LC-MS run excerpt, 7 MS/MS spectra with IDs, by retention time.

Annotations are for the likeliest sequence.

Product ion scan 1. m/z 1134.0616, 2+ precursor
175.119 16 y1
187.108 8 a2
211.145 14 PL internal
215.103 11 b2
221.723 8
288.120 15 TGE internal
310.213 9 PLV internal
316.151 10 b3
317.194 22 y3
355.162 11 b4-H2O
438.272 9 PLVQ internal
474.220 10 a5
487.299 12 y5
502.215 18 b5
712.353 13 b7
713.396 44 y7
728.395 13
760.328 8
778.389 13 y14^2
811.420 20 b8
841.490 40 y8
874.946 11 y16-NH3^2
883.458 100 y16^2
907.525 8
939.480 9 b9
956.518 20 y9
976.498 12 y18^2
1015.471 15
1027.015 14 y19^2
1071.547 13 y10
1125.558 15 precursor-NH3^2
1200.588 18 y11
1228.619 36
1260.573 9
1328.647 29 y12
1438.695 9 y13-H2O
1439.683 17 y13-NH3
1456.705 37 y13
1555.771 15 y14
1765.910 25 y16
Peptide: DVTGEPLVQQEDDKPEAVAAR, near certain
Elemental formula: C95H155N27O37 | Theoretical neutral mass: 2266.1077 Da | Error: +0.4 ppm

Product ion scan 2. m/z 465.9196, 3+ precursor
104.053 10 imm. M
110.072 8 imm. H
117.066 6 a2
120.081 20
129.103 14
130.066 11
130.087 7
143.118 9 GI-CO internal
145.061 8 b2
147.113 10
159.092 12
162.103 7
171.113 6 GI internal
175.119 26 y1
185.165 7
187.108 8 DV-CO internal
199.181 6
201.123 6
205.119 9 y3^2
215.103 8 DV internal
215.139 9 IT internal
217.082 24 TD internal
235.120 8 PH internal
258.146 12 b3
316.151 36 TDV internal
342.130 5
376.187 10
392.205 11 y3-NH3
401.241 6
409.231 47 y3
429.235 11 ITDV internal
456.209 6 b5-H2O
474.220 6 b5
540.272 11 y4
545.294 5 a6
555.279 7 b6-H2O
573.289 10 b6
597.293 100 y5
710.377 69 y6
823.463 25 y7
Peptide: SGITDVIIGMPHR, near certain
Elemental formula: C60H102N18O18S | Theoretical neutral mass: 1394.7340 Da | Error: +2.1 ppm

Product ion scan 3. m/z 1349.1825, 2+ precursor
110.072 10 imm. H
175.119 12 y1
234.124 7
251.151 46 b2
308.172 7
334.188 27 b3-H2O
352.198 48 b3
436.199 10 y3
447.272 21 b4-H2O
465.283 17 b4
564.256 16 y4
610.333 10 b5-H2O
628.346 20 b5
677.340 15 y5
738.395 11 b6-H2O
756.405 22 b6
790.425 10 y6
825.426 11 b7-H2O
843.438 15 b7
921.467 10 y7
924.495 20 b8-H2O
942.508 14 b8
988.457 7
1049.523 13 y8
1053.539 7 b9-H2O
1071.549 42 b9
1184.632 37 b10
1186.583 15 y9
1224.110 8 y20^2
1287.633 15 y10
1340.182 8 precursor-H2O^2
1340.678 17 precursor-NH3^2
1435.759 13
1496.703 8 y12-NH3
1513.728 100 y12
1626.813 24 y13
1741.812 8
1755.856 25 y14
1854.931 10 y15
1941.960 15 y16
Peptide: LHTIYQSVELPETHQMLLQTC[Carbamidomethyl]R, near certain
Elemental formula: C117H189N33O36S2 | Theoretical neutral mass: 2696.3414 Da | Error: +3.3 ppm

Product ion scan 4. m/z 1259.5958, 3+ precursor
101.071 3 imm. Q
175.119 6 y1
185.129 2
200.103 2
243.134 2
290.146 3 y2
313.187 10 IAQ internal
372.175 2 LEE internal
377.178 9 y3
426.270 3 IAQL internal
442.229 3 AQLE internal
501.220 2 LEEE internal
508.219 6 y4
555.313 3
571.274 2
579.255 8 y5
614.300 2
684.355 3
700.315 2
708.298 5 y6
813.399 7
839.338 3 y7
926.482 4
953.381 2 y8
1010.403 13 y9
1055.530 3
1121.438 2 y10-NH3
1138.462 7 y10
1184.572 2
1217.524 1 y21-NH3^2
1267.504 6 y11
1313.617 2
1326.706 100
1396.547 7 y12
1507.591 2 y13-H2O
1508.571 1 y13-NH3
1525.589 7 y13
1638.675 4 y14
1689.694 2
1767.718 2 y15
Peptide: [Carbamyl]-QDEKRRLEARIAQLEEELEEEQGNMEAMSDR via the M+1 peak, very likely
Elemental formula: C151H251N49O60S2 | Theoretical neutral mass: 3774.7537 Da

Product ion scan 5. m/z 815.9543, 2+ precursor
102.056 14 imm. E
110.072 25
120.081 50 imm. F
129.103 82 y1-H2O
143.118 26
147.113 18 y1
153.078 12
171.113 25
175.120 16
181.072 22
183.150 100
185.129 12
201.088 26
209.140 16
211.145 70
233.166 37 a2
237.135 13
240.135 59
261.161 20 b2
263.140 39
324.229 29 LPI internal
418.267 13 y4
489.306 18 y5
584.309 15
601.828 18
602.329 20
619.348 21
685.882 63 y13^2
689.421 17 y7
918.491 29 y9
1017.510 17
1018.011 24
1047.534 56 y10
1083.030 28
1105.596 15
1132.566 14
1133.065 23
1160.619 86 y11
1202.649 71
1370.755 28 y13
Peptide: FLPILENDSIAGTIK, near certain
Elemental formula: C75H123N17O23 | Theoretical neutral mass: 1629.8978 Da | Error: -2.3 ppm

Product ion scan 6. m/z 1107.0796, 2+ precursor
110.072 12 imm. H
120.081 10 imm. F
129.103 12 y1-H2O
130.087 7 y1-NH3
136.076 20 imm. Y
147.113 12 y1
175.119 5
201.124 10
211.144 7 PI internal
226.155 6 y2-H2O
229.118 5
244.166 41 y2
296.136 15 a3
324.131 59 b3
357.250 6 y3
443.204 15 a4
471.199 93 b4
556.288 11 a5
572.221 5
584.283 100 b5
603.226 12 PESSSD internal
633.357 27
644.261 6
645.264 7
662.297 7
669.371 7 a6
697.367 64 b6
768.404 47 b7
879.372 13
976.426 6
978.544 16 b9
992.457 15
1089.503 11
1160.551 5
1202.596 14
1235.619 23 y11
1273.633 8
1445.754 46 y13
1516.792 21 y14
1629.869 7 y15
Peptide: [Acetyl]-SGHFLLAPIPESSSDYLLPK, very likely
Elemental formula: C103H157N23O31 | Theoretical neutral mass: 2212.1416 Da | Error: +1.4 ppm

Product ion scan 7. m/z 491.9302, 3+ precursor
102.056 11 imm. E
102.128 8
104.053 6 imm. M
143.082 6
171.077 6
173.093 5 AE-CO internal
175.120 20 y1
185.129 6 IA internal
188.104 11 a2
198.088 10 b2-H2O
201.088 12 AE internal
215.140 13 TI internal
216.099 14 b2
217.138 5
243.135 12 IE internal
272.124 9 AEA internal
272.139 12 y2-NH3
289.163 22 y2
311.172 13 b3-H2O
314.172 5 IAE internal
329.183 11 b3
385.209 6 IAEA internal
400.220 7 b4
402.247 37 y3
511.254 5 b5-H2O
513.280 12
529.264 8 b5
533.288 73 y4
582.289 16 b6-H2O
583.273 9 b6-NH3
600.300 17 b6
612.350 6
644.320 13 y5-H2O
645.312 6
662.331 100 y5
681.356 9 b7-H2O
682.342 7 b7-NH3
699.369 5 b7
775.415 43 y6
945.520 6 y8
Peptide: NTIAEAVIEMINR, near certain
Elemental formula: C62H108N18O21S | Theoretical neutral mass: 1472.7657 Da | Error: +2.1 ppm

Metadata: The biological material was derived from Homo sapiens. Conditions of this sample: material: kidney tissue; method: LC-MS/MS, Q Exactive HF. The technique used to fragment the peptides was HCD.